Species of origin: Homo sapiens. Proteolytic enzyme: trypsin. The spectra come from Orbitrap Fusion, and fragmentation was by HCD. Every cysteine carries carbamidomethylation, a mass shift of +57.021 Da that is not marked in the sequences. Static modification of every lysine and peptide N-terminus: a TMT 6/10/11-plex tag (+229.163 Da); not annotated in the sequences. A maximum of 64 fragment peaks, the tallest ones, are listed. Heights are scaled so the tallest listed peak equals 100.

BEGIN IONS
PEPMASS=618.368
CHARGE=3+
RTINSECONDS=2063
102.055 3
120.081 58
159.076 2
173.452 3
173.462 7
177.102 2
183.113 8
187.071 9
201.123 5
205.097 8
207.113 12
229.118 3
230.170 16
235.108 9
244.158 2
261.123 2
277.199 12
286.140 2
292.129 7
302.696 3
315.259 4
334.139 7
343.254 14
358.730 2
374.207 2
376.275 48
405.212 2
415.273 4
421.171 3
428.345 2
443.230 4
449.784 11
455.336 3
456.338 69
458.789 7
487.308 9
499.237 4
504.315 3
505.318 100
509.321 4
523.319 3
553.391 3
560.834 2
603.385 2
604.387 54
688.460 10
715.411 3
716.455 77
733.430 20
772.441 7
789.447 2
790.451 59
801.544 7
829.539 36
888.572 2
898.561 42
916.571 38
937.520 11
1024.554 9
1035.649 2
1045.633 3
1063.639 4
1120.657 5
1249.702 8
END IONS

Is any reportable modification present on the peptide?
None.

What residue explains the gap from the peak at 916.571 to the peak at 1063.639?
The residue mass of phenylalanine (F) is 147.068, which matches the gap of 147.068.

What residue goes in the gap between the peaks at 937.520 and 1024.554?
The match is serine (S): gap 87.034, residue mass 87.032.

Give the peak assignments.
102.06 = imm. E; 120.08 = imm. F; 159.08 = internal GE-CO; 177.10 = internal FG-CO; 183.11 = internal LS-H2O; 187.07 = internal GE; 201.12 = internal LS; 205.10 = internal FG; 207.11 = internal SF-CO; 229.12 = internal EV; 230.17 = intact tag; 235.11 = internal SF; 244.16 = y2-H2O++; 261.12 = internal PY; 286.14 = internal GEV; 292.13 = internal SFG; 302.70 = y3++; 315.26 = a1+; 334.14 = internal FGE; 343.25 = b1+; 374.21 = internal IPY; 376.28 = y1+; 405.21 = internal LSFG; 421.17 = internal SFGE; 428.35 = a2+; 456.34 = b2+; 487.31 = y2-H2O+; 505.32 = y2+; 553.39 = b3+; 604.39 = y3+; 688.46 = a4+; 716.46 = b4+; 733.43 = y4+; 772.44 = y5-H2O+; 790.45 = y5+; 801.54 = a5+; 829.54 = b5+; 888.57 = a6+; 898.56 = b6-H2O+; 916.57 = b6+; 937.52 = y6+; 1024.55 = y7+; 1035.65 = a7+; 1045.63 = b7-H2O+; 1063.64 = b7+; 1120.66 = b8+; 1249.70 = b9+

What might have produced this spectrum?
IIPYLSFGEVEK
ID confidence: 99%
Alternatives: -

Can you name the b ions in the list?
b1, b2, b3, b4, b5, b6, b7, b8 and b9.